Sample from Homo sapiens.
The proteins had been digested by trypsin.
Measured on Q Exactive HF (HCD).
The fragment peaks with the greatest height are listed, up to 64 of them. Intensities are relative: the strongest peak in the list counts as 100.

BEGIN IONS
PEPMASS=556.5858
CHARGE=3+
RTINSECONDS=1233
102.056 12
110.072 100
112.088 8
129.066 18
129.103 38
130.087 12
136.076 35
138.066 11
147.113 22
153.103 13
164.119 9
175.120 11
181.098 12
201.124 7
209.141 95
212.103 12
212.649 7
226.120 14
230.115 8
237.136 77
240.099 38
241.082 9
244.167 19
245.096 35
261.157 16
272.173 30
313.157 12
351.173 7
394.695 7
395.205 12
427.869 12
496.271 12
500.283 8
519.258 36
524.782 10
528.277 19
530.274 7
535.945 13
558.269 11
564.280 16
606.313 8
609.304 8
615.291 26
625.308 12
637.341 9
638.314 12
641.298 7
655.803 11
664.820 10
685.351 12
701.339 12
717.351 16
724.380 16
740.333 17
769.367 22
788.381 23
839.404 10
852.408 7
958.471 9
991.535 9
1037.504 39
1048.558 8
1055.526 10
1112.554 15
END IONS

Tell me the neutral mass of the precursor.
The neutral mass is 1666.736 Da, from (m/z − 1.00728) × 3.

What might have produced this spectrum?
EQEPM[Oxidation]PTVDSHEPR
Confidence: 99%
Also possible: none found

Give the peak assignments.
y1	175.120
y2	272.173
y5	625.308
y5^2	313.157
y6	740.333
y7	839.404
y9	1037.504
y9^2	519.258
y11^2	641.298
y11^3	427.869
y11-CH4SO^2	609.304
b2-H2O	240.099
b2-NH3	241.082
a1	102.056
a2	230.115
immonium H	110.072
immonium R-NH3	112.088